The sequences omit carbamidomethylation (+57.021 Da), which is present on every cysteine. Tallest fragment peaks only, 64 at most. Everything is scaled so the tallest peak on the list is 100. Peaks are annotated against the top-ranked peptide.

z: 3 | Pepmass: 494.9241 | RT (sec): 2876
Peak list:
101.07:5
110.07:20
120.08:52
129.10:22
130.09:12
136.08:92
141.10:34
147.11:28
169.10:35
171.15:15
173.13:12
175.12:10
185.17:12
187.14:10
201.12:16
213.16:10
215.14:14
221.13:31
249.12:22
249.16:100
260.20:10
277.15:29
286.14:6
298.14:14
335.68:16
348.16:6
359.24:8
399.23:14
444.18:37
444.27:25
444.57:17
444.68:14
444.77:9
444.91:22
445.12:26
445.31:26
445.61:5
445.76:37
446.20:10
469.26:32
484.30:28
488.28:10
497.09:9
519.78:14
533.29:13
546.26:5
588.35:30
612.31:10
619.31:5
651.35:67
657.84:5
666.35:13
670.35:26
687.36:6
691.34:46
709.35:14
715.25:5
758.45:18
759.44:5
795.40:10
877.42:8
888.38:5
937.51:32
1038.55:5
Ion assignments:
147.11 y(1)
533.29 y(5)
670.35 y(6)
335.68 y(6)++
937.51 y(9)
469.26 y(9)++
1038.55 y(10)
519.78 y(10)++
657.84 y(12)++
169.10 b(2)
298.14 b(3)
546.26 b(5)
129.10 y(1)-H2O
130.09 y(1)-NH3
795.40 b(8)-H2O
141.10 a(2)
348.16 internal AEF
110.07 imm H
120.08 imm F
Suggested sequence: PAEFTPAVHASLDK (prob. 99%)
Modified residues: none
Intensity explained: 29%
Backbone bonds with an ion: 7 of 13
Source protein: Hemoglobin subunit alpha (HBA1, P69905)
Residues: 115-128
Species: Homo sapiens
Observed mass: 1481.750 Da
Cleavage: one end was not made by the enzyme
Residues the ladder does not order: P1-A2, P6-V8, A10-D13

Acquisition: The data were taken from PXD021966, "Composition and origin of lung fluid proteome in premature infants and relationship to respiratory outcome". This one is from Homo sapiens. Global proteomics of tracheal aspirate and plasma from intubated extremely premature infants with lung injury, to find the composition and origin of lung fluid proteins and candidate biomarkers of later respiratory outcome. This deposit contains tracheal aspirate and plasma runs from different infants. Sample details: material: tracheal aspirate; clinical group: intubated premature infant with lung injury. The proteins underwent trypsin digestion. Measured on Q Exactive (HCD).